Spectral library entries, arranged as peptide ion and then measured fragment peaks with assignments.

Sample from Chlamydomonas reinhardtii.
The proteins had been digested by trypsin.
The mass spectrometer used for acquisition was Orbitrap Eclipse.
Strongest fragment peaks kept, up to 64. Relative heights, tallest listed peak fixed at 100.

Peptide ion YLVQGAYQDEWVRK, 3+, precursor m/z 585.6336
<pre>
mz 173.128 relInt 2.88
mz 181.512 relInt 7.34
mz 185.165 relInt 2.54 ann internal LV-CO
mz 186.087 relInt 1.75 ann internal QG
mz 201.123 relInt 1.72
mz 211.108 relInt 3.75
mz 213.160 relInt 1.70 ann internal LV
mz 228.134 relInt 8.55 ann internal VQ
mz 249.160 relInt 79.69 ann a(2)
mz 257.124 relInt 2.46 ann internal QGA
mz 259.080 relInt 2.46
mz 262.103 relInt 1.50
mz 277.155 relInt 56.05 ann b(2)
mz 285.156 relInt 3.03 ann internal VQG
mz 292.129 relInt 3.23 ann internal YQ
mz 303.214 relInt 5.70 ann y(2)
mz 331.201 relInt 1.81
mz 356.193 relInt 2.87 ann internal VQGA
mz 375.167 relInt 1.62
mz 376.223 relInt 7.26 ann b(3)
mz 402.282 relInt 3.86 ann y(3)
mz 403.161 relInt 1.31
mz 420.188 relInt 1.12 ann internal QGAY
mz 454.558 relInt 1.44
mz 460.560 relInt 1.35 ann y(11)+++
mz 493.584 relInt 4.56 ann y(12)+++
mz 493.918 relInt 5.67 ann y(12)+++ isotope
mz 504.281 relInt 2.36 ann b(4)
mz 531.279 relInt 2.47 ann y(13)+++
mz 546.274 relInt 1.80
mz 562.279 relInt 3.94 ann y(8)++
mz 571.298 relInt 1.12 ann internal EWVR
mz 579.958 relInt 2.20 ann precursor-NH3+++
mz 580.292 relInt 3.06 ann precursor-NH3+++ isotope
mz 588.362 relInt 7.49 ann y(4)
mz 597.799 relInt 2.35 ann y(9)++
mz 617.286 relInt 2.01
mz 626.309 relInt 42.55 ann y(10)++
mz 632.327 relInt 1.11
mz 632.826 relInt 3.99
mz 673.318 relInt 1.90
mz 681.333 relInt 11.65 ann y(11)-H2O++
mz 681.827 relInt 29.13 ann y(11)-NH3++
mz 688.867 relInt 2.09
mz 689.368 relInt 10.53
mz 690.338 relInt 38.89 ann y(11)++
mz 717.404 relInt 7.87 ann y(5)
mz 722.354 relInt 7.02
mz 731.859 relInt 1.13
mz 738.371 relInt 1.11
mz 739.872 relInt 100.00 ann y(12)++
mz 739.912 relInt 1.40
mz 746.379 relInt 1.56
mz 746.882 relInt 11.68
mz 777.371 relInt 1.81
mz 796.414 relInt 12.31 ann y(13)++
mz 832.430 relInt 10.76 ann y(6)
mz 942.479 relInt 1.65 ann y(7)-H2O
mz 943.464 relInt 1.82 ann y(7)-NH3
mz 960.489 relInt 7.43 ann y(7)
mz 1123.551 relInt 8.10 ann y(8)
mz 1194.589 relInt 2.62 ann y(9)
mz 1251.610 relInt 14.71 ann y(10)
mz 1380.672 relInt 1.19
</pre>
Est. probability: 99%

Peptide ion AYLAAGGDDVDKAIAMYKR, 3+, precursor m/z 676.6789
<pre>
mz 155.109 relInt 5.22
mz 157.133 relInt 6.69 ann internal LA-CO
mz 157.475 relInt 6.28
mz 159.140 relInt 5.57
mz 163.439 relInt 5.19
mz 164.412 relInt 6.20
mz 165.028 relInt 6.48
mz 170.820 relInt 6.17
mz 175.119 relInt 8.17 ann y(1)
mz 181.515 relInt 64.31
mz 181.520 relInt 24.50
mz 185.128 relInt 8.91 ann internal LA
mz 207.113 relInt 50.93 ann a(2)
mz 214.894 relInt 6.14
mz 231.957 relInt 6.76
mz 235.108 relInt 61.82 ann b(2)
mz 236.498 relInt 6.42
mz 253.285 relInt 6.46
mz 274.782 relInt 6.56
mz 281.506 relInt 6.25
mz 282.288 relInt 6.63
mz 284.072 relInt 7.51
mz 296.968 relInt 6.77
mz 303.256 relInt 8.48
mz 313.899 relInt 6.93
mz 321.055 relInt 6.77
mz 327.009 relInt 6.75
mz 337.184 relInt 6.96
mz 341.262 relInt 8.35
mz 348.191 relInt 31.32 ann b(3)
mz 409.435 relInt 6.87
mz 419.230 relInt 8.98 ann b(4)
mz 425.158 relInt 7.24
mz 462.774 relInt 6.74
mz 490.267 relInt 8.80 ann b(5)
mz 534.549 relInt 7.62
mz 557.823 relInt 6.76
mz 590.296 relInt 6.88
mz 595.950 relInt 6.89
mz 598.645 relInt 19.54 ann y(17)+++
mz 668.356 relInt 11.55 ann y(5)
mz 670.995 relInt 9.05
mz 741.374 relInt 12.17 ann y(13)++
mz 754.698 relInt 7.66
mz 763.515 relInt 8.04
mz 769.885 relInt 61.08 ann y(14)++
mz 770.387 relInt 63.18 ann y(14)++ isotope
mz 781.440 relInt 9.10 ann y(6)
mz 805.404 relInt 72.17 ann y(15)++
mz 840.548 relInt 7.82
mz 840.922 relInt 100.00 ann y(16)++
mz 852.475 relInt 16.97 ann y(7)
mz 897.465 relInt 52.34 ann y(17)++
mz 949.480 relInt 9.86
mz 980.571 relInt 8.08 ann y(8)
mz 1096.602 relInt 7.75
mz 1111.281 relInt 8.03
mz 1371.339 relInt 9.09
mz 1457.508 relInt 7.06
mz 1586.958 relInt 8.47
mz 1639.995 relInt 7.84
mz 1957.365 relInt 8.37
</pre>
Est. probability: 99%